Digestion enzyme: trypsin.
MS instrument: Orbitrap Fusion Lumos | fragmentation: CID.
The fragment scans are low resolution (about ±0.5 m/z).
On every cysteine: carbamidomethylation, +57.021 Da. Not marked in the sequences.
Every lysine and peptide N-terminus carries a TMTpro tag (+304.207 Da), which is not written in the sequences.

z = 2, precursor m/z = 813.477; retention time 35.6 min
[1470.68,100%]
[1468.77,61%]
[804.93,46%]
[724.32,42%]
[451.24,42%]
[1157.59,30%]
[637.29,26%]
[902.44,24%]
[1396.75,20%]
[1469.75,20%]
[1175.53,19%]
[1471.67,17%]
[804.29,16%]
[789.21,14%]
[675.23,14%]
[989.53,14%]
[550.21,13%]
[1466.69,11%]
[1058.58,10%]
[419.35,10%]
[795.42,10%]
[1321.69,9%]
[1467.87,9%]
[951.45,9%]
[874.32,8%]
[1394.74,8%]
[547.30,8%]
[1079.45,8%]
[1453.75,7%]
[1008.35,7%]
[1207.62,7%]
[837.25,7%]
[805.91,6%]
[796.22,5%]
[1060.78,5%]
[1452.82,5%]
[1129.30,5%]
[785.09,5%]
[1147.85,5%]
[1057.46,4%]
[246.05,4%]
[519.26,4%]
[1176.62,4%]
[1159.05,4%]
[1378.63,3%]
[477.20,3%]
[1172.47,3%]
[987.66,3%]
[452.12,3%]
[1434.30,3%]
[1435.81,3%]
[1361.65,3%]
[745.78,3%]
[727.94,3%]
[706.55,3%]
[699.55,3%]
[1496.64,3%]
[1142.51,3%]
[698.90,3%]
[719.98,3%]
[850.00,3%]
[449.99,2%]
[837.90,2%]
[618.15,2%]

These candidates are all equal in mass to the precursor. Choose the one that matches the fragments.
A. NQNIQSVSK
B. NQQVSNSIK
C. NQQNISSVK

Option C. Matching the b and y ions to the spectrum gives 10 for A, 8 for B and 15 for C.

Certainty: confident, 99%
Fragment assignments: y4 at 724.32, y1 at 451.24, b8-18 at 1157.59, y3 at 637.29, b5 at 902.44, b8 at 1175.53, precursor-18^2+ at 804.29, b4 at 789.21, b3 at 675.23, b6 at 989.53, y2 at 550.21, b7-18 at 1058.58, y5^2+ at 419.35, y6 at 951.45, b2 at 547.30, y7 at 1079.45, y8 at 1207.62, a2 at 519.26, b8 iso1 at 1176.62, y1 iso1 at 452.12